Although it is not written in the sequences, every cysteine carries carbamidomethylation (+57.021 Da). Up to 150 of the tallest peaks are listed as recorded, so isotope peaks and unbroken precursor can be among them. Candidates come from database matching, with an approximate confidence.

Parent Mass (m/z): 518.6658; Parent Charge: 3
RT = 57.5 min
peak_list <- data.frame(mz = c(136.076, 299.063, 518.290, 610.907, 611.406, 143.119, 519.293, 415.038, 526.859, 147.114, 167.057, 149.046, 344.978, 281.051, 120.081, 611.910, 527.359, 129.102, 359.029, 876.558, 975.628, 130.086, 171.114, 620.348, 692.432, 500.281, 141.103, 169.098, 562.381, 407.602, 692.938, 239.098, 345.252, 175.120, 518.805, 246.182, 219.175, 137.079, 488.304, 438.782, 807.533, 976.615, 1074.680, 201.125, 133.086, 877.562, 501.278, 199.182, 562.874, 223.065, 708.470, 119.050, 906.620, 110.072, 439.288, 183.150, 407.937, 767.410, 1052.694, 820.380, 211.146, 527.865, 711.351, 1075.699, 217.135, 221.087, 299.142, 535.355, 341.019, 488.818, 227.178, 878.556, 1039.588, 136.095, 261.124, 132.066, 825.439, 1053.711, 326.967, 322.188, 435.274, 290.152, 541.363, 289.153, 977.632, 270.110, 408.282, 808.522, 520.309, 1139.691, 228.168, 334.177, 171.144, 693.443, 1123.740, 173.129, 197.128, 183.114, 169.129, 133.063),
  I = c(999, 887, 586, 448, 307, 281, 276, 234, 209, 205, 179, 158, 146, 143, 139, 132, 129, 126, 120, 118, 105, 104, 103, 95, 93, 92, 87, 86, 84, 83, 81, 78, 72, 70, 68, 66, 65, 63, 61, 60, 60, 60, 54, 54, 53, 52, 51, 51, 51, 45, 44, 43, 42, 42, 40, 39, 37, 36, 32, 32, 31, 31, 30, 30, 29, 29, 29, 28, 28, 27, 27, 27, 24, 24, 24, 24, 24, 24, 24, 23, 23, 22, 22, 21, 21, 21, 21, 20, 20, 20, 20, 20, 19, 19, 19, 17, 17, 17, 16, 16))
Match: GLYPAPLK[+28.0313]IIDVVK (moderate, 65%)
Fragment assignments: imm. Y = 136.076; y11^2+ = 610.907; y11^2+ isotope = 611.406; a2 = 143.119; y9^2+ = 526.859; y1 = 147.114; y11^2+ 2nd isotope = 611.910; y9^2+ isotope = 527.359; y1-18 = 129.102; y1-17 = 130.086; b2 = 171.114; y12^2+ = 692.432; y10^2+ = 562.381; y12^2+ isotope = 692.938; y3 = 345.252; y2 = 246.182; imm. Y isotope = 137.079; PLK[+28.0313]IID internal = 708.470; y9 = 1052.694; y9^2+ 2nd isotope = 527.865; b3 = 334.177; y12^2+ 2nd isotope = 693.443; y10 = 1123.740; y3^2+ = 173.129

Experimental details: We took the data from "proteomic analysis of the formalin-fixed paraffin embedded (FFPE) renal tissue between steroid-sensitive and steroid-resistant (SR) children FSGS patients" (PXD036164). The sample comes from Homo sapiens. Sample details: material: kidney biopsy, formalin-fixed paraffin-embedded; clinical group: focal segmental glomerulosclerosis (children). The digesting enzyme was trypsin. Instrument: Q Exactive HF (fragmentation by HCD).